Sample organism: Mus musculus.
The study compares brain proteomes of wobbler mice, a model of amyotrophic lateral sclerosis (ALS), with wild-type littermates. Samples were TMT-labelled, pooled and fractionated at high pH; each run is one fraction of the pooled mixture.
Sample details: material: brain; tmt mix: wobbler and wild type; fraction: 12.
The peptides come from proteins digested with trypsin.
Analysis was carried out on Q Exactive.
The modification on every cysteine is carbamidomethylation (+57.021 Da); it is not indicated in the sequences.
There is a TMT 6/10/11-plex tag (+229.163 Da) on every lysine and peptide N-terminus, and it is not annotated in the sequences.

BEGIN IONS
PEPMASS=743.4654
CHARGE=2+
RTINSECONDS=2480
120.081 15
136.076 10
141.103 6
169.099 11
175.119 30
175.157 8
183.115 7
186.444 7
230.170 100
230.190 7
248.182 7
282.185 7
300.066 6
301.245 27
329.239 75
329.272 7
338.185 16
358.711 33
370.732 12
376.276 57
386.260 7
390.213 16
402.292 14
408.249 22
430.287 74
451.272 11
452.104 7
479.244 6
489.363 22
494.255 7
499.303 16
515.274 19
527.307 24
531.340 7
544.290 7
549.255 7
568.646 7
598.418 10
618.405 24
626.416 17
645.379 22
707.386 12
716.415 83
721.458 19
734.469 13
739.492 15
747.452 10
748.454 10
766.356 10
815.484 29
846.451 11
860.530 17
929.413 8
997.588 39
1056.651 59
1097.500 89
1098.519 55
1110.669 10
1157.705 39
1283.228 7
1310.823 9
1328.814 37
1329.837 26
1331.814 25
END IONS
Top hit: VTPVLEEIK
Certainty: 99%
Alternative assignments: none
Modified residues: only the fixed ones
Matched intensity: 44%
Backbone bonds with an ion: 7 of 8
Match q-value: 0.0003
Protein match: Prominin-1 (Prom1, O54990)
Position in protein: 250-258
Observed mass: 1484.916 Da
Order not shown by the fragments: P3-V4
Peak labels: whole tag at 230.170; a1 at 301.245; b1 at 329.239; y1 at 376.276; a2 at 402.292; b2 at 430.287; y2 at 489.363; a4 at 598.418; y3 at 618.405; b4 at 626.416; parent-H2O++ at 734.469; b5 at 739.492; y4 at 747.452; y5 at 860.530; b7 at 997.588; y7 at 1056.651; b8 at 1110.669; y8 at 1157.705